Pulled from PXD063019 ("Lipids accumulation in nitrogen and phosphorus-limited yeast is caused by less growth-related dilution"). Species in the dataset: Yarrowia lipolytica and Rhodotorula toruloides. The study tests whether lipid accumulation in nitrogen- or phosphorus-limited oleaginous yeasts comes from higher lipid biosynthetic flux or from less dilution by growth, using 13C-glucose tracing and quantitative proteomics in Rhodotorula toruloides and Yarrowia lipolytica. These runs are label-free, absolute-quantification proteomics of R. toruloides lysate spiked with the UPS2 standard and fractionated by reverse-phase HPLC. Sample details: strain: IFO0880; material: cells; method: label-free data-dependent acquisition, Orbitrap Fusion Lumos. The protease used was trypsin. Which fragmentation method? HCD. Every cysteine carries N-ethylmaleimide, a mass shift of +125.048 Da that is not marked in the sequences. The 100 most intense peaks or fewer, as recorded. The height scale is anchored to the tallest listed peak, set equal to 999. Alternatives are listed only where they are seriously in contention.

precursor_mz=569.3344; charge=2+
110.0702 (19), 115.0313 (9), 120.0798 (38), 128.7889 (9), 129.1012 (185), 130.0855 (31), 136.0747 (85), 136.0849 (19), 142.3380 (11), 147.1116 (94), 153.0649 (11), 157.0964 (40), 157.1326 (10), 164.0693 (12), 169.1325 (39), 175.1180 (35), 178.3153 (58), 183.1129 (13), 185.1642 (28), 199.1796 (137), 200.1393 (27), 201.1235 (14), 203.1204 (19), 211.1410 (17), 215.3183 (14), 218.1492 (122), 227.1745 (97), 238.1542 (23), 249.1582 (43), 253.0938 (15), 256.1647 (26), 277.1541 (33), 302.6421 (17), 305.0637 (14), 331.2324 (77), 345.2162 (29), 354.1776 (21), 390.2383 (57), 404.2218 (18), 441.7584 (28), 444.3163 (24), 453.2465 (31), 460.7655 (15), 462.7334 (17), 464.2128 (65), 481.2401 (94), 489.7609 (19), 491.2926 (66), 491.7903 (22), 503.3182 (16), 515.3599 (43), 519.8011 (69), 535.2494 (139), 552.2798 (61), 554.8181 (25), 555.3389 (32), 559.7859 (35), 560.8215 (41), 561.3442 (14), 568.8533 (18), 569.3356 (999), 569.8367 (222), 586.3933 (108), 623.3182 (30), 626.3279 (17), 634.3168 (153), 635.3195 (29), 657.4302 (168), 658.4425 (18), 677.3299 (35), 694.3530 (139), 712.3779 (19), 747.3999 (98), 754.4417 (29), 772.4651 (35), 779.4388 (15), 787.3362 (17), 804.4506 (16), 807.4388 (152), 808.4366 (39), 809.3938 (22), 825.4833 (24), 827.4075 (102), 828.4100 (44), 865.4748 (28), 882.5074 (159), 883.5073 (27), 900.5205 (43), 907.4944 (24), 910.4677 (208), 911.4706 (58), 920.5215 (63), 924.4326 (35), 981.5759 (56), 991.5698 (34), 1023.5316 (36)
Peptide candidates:
1. GVVGAD[Dehydrated]AAAILAK	0.90
Chemical formula: C51H88N14O15
Theoretical neutral mass: 1136.6554 Da
Error: -1.0 ppm
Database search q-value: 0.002
Order not shown by the fragments: G1-V2
Fragment assignments: 147.1116 -> y1; 218.1492 -> y2; 331.2324 -> y3; 444.3163 -> y4; 515.3599 -> y5; 586.3933 -> y6; 657.4302 -> y7; 754.4417 -> y8; 825.4833 -> y9; 882.5074 -> y10; 441.7584 -> y10(2+); 981.5759 -> y11; 491.2926 -> y11(2+); 157.0964 -> b2; 256.1647 -> b3; 481.2401 -> b6; 552.2798 -> b7; 623.3182 -> b8; 694.3530 -> b9; 807.4388 -> b10; 920.5215 -> b11; 991.5698 -> b12; 130.0855 -> y1-NH3; 200.1393 -> y2-H2O; 201.1235 -> y2-NH3; 865.4748 -> y10-NH3; 238.1542 -> b3-H2O; 129.1012 -> a2; 453.2465 -> a6; 779.4388 -> a10; 560.8215 -> precursor-NH3(2+); 569.3356 -> precursor(2+); 199.1796 -> internal IL-CO; 227.1745 -> internal IL; 491.7903 -> y11(2+) isotope; 569.8367 -> precursor(2+) isotope; 808.4366 -> b10 isotope; 883.5073 -> y10 isotope